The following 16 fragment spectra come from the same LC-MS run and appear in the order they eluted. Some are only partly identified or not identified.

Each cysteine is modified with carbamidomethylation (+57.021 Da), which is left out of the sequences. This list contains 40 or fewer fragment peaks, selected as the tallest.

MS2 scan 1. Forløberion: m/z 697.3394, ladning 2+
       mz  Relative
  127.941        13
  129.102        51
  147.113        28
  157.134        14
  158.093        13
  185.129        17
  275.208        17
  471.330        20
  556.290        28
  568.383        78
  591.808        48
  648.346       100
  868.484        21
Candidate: IAS[Phospho]SSGNEPPVKK (about even); alternatively IASSS[Phospho]GNEPPVKK (less likely); alternatively IASS[Phospho]SGNEPPVKK (less likely)
The peaks do not settle the modification site.
Matched peaks for the first candidate:
129.102  y1-18
147.113  y1
157.134  a2
185.129  b2
275.208  y2
471.330  y4
556.290  y11-98^2
568.383  y5
591.808  y12-98^2
648.346  precursor-98^2
868.484  y8

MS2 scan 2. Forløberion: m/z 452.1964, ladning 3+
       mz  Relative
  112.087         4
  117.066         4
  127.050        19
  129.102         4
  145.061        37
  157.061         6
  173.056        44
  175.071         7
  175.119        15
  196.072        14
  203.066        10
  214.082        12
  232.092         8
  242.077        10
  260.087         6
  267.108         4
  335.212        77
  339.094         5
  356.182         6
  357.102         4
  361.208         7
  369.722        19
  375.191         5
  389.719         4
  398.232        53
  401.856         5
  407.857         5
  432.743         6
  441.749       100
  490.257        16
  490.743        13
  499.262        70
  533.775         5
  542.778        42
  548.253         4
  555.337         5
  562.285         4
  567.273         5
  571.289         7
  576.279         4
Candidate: DGSDSGS[Phospho]PGAIRR (almost certain)
Modifications: phosphorylation on S7
Mass error: -0.0 ppm
Bonds covered: 5 of 12
Matched peaks:
112.087  immonium R-17
145.061  a2
173.056  b2
175.071  internal-SD-28
175.119  y1
203.066  internal-SD
232.092  a3
242.077  b3-18
260.087  b3
335.212  y6^2
357.102  b4-18
369.722  y7-98^2
398.232  y8-98^2
441.749  y9-98^2
490.743  y9^2
499.262  y10-98^2
542.778  y11-98^2
548.253  y10^2
555.337  y5-17
571.289  y12-98^2

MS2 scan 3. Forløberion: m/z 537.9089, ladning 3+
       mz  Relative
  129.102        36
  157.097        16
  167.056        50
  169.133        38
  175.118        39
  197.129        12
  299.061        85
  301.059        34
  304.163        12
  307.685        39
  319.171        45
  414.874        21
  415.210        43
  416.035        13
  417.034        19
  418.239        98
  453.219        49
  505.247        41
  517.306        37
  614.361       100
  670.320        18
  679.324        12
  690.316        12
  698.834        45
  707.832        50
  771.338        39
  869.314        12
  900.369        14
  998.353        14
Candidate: S[Phospho]RQNTSDEPVVGSR (less likely); alternatively SRQNT[Phospho]SDEPVVGSR (less likely); alternatively SRQNTS[Phospho]DEPVVGSR (less likely)
The peaks do not settle the modification site.
Matched peaks for the first candidate:
129.102  internal-VG-28
157.097  internal-VG
169.133  internal-PV-28
175.118  y1
197.129  internal-PV
307.685  y6^2
319.171  y3
418.239  y4
505.247  precursor-98^3
517.306  y5
614.361  y6
670.320  b13-98^2
771.338  b7-98
869.314  b7
900.369  b8-98
998.353  b8

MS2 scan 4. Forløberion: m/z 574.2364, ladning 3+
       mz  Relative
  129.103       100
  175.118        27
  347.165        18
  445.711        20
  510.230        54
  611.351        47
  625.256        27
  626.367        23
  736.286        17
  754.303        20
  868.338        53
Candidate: S[Phospho]RSQTNVDQDYGDR (less likely); alternatively SRS[Phospho]QTNVDQDYGDR (less likely); alternatively SRSQT[Phospho]NVDQDYGDR (less likely)
The peaks do not settle the modification site.
Matched peaks for the first candidate:
175.118  y1
347.165  y3
510.230  y4
625.256  y5
868.338  y7

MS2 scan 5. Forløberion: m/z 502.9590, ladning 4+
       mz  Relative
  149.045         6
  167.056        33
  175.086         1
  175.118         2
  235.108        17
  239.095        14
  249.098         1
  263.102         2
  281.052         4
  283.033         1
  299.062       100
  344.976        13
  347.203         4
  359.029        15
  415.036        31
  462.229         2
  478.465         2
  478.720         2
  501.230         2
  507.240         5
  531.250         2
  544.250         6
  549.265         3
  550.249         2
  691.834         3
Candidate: DFEHENVRS[Phospho]EHSDATR (more likely than not); alternatively DFEHENVRSEHS[Phospho]DATR (less likely)
The peaks do not settle the modification site.
Matched peaks for the first candidate:
175.118  y1
235.108  a2
263.102  b2
347.203  y3
462.229  y4
478.465  precursor-98^4
478.720  precursor-98^4+i
531.250  y5-18
549.265  y5

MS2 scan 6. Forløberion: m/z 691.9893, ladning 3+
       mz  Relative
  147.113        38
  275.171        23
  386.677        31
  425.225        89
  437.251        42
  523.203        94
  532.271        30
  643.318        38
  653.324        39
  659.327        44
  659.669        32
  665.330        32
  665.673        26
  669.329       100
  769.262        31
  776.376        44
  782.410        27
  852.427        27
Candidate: ANRT[Phospho]PPMTSQQLHEQQK (highly likely)
Modifications: phosphorylation on T4
Mass error: -0.1 ppm
Bonds covered: 6 of 16
Matched peaks:
147.113  y1
275.171  y2
425.225  b4-98
523.203  b4
532.271  y4
659.327  precursor-98^3
669.329  y5
776.376  y13^2
782.410  y6

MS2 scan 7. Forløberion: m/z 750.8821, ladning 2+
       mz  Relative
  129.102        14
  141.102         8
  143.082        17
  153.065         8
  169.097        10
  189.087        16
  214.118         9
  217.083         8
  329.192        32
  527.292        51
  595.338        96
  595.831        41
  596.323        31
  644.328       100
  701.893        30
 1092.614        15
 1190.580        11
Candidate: AAAPPASLKS[Phospho]PTPGR (highly likely)
Modifications: phosphorylation on S10
Mass error: -0.1 ppm
Bonds covered: 5 of 14
Matched peaks:
141.102  internal-AP-28
143.082  b2
169.097  internal-AP
214.118  b3
329.192  y3
527.292  y5
595.338  y12-98^2
596.323  y6-98
644.328  y12^2
701.893  precursor-98^2
1092.614  y11-98
1190.580  y11

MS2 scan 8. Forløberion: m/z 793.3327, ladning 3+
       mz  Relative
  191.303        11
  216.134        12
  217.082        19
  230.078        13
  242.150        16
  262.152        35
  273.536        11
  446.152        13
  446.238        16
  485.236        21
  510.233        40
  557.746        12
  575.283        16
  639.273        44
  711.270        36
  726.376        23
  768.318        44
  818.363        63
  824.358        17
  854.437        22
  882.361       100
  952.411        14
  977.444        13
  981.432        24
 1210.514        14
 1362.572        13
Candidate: SKS[Phospho]AEQLQSENDVNEETM[Oxidation]SR (almost certain)
Modifications: phosphorylation on S3 and oxidation on M18
Mass error: +0.9 ppm
Bonds covered: 10 of 19
Matched peaks:
216.134  b2
217.082  internal-SE
230.078  internal-ND
242.150  internal-QL
262.152  y2
446.152  internal-SEND
446.238  y4-64
485.236  b5-98
510.233  y4
639.273  y5
711.270  b6
726.376  b7-98
768.318  y6
818.363  y7-64
824.358  b7
854.437  b8-98
882.361  y7
952.411  b8
981.432  y8
1362.572  y12-64

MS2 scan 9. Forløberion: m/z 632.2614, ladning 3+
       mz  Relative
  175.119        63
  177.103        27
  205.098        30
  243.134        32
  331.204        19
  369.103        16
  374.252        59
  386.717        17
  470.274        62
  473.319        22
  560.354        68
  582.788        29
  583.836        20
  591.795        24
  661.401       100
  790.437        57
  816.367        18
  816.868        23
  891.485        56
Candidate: FGSS[Phospho]DDEGETETSVAKR (about even); alternatively FGS[Phospho]SDDEGETETSVAKR (about even)
The peaks do not settle the modification site.
Matched peaks for the first candidate:
175.119  y1
177.103  a2
205.098  b2
331.204  y6^2
374.252  y3
386.717  y7-18^2
473.319  y4
560.354  y5
661.401  y6
790.437  y7
891.485  y8

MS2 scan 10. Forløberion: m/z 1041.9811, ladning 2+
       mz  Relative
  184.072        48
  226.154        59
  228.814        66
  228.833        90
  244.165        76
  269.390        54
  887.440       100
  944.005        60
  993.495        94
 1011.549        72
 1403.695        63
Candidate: AAS[Phospho]PVSSPKS[Phospho]PVIQDQSPK (about even); alternatively AASPVSS[Phospho]PKS[Phospho]PVIQDQSPK (less likely)
The peaks do not settle the modification site.
Matched peaks for the first candidate:
226.154  y2-18
244.165  y2
887.440  y16^2
1011.549  y9
1403.695  y12

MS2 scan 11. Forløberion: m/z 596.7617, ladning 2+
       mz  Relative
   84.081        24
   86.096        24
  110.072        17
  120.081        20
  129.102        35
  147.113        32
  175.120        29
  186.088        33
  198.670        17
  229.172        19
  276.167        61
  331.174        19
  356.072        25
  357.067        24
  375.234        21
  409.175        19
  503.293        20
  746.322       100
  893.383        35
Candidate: ANNFY[Phospho]QVTR (almost certain)
Modifications: phosphorylation on Y5
Mass error: +1.2 ppm
Bonds covered: 7 of 8
Matched peaks:
120.081  immonium F
175.120  y1
186.088  b2
276.167  y2
375.234  y3
503.293  y4
746.322  y5
893.383  y6

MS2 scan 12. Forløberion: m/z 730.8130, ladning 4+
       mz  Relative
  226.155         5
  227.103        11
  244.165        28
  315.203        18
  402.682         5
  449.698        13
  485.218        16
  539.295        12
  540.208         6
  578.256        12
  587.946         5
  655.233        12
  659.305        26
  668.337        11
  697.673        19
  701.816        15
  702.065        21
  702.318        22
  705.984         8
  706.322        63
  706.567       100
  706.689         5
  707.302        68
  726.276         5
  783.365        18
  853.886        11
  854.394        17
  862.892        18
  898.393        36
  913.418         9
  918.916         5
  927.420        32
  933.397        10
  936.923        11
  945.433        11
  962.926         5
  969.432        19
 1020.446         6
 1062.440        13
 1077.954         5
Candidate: ERYEEPEEVRPPS[Phospho]GSEADDESHAPK (about even); alternatively ERYEEPEEVRPPSGS[Phospho]EADDESHAPK (about even)
The peaks do not settle the modification site.
Matched peaks for the first candidate:
226.155  y2-18
227.103  internal-EP
244.165  y2
315.203  y3
402.682  b6^2
449.698  y8^2
485.218  y9^2
539.295  y5
578.256  b4
659.305  b10^2
668.337  y6
706.322  precursor-98^4
706.567  precursor-98^4+i
707.302  b5
783.365  y7
862.892  b15-98^2
898.393  y8
927.420  b16-98^2
933.397  b7
945.433  y18-98^2
969.432  y9
1020.446  b18-98^2
1062.440  b8
1077.954  b19-98^2

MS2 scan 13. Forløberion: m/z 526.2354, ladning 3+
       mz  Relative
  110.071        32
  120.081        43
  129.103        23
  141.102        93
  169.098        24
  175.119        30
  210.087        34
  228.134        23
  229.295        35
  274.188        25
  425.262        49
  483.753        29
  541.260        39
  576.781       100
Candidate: AS[Phospho]SVADFEQHHIR (about even); alternatively ASS[Phospho]VADFEQHHIR (about even)
The peaks do not settle the modification site.
Matched peaks for the first candidate:
110.071  immonium H
120.081  immonium F
175.119  y1
425.262  y3
483.753  y7^2
541.260  y8^2
576.781  y9^2

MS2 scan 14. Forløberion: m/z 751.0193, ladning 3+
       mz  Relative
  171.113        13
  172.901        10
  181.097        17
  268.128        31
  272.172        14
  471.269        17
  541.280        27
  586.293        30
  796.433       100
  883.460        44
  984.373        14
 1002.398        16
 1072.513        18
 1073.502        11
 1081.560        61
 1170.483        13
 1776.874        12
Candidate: KFSTNEGAS[Phospho]PAPTSPIDAQPR (less likely); alternatively KFS[Phospho]TNEGASPAPTSPIDAQPR (less likely); alternatively KFST[Phospho]NEGASPAPTSPIDAQPR (less likely)
The peaks do not settle the modification site.
Matched peaks for the first candidate:
272.172  y2
471.269  y4
541.280  y10^2
586.293  y5
796.433  y7
883.460  y8
984.373  b9-18
1002.398  b9
1072.513  b11-98
1081.560  y10
1170.483  b11

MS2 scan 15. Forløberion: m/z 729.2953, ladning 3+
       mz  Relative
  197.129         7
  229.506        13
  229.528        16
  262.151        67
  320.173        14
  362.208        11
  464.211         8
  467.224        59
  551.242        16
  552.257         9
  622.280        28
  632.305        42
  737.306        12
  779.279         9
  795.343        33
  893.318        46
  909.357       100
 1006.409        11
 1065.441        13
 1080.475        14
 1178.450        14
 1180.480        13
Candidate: RYS[Phospho]YENIDGVGDDASSDSR (almost certain)
Modifications: phosphorylation on S3
Mass error: +2.0 ppm
Bonds covered: 12 of 18
Matched peaks:
262.151  y2
320.173  b2
464.211  y4
551.242  y5
552.257  b4-98
622.280  y6
737.306  y7
779.279  b5
795.343  b6-98
893.318  b6
909.357  y9
1006.409  b7
1065.441  y11
1080.475  b9-98
1178.450  b9
1180.480  y12

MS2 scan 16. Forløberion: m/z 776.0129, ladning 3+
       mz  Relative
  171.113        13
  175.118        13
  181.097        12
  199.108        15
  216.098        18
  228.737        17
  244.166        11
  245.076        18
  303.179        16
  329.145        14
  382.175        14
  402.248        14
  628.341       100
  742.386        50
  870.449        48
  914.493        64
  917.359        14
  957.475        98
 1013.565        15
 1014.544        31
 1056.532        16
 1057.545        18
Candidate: STS[Phospho]AASGAIEDEAVSQNPEVQR (less likely); alternatively S[Phospho]TSAASGAIEDEAVSQNPEVQR (less likely); alternatively ST[Phospho]SAASGAIEDEAVSQNPEVQR (less likely); alternatively STSAAS[Phospho]GAIEDEAVSQNPEVQR (less likely)
The peaks do not settle the modification site.
Matched peaks for the first candidate:
171.113  internal-AV
175.118  y1
216.098  internal-SQ
245.076  internal-ED
303.179  y2
329.145  b4-98
402.248  y3
628.341  y5
742.386  y6
870.449  y7
957.475  y8
1056.532  y9

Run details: Organism of origin: Caenorhabditis elegans. Digestion enzyme: trypsin. Instrument: Q Exactive HF (fragmentation by HCD).